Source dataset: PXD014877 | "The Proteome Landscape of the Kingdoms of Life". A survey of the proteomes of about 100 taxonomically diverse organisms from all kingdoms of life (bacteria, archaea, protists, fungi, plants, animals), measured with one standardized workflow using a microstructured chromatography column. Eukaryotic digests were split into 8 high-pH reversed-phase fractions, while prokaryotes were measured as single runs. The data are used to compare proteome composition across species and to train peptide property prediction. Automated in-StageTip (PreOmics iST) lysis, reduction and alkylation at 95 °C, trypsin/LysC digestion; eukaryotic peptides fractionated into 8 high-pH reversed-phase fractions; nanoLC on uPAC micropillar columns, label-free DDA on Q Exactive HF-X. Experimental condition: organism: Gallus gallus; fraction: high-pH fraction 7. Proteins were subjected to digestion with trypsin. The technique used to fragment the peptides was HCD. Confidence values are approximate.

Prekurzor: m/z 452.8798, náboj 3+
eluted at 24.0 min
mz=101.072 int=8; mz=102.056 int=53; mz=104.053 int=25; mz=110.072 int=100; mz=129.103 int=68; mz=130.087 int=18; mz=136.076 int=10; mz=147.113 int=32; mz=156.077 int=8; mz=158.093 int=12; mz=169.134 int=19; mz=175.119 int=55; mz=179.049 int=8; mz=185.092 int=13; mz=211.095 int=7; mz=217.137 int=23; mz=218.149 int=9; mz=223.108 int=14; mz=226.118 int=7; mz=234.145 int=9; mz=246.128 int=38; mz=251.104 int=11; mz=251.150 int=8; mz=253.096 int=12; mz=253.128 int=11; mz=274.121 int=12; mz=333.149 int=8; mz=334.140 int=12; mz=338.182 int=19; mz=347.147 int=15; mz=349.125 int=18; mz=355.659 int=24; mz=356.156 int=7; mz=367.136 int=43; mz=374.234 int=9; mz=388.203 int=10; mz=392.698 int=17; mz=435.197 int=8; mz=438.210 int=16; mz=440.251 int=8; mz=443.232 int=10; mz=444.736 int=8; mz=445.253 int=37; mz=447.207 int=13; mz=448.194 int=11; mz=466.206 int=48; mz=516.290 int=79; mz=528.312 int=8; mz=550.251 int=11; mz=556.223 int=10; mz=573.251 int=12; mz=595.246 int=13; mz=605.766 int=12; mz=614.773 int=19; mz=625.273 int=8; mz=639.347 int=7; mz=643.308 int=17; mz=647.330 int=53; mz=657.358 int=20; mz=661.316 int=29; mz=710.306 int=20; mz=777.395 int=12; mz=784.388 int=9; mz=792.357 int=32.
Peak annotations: 101.072 (imm(Q)), 102.056 (imm(E)), 104.053 (imm(M)), 110.072 (imm(H)), 158.093 (y1-NH3), 175.119 (y1), 274.121 (int MAA), 347.147 (b6-NH3^2), 355.659 (b6^2), 392.698 (y7^2), 445.253 (y4), 447.207 (precursor-NH3^3), 516.290 (y5), 550.251 (y10^2), 556.223 (b5-NH3), 573.251 (b5), 605.766 (y11-H2O^2), 614.773 (y11^2), 647.330 (y6), 710.306 (b6), 784.388 (y7)
Interpretation: KEDAEHMAAAQR
Probability correct: 0.90
Mods: none
Theoretical neutral mass: 1355.6252 Da
Share of listed intensity explained: 46%
Bond coverage: 7 of 11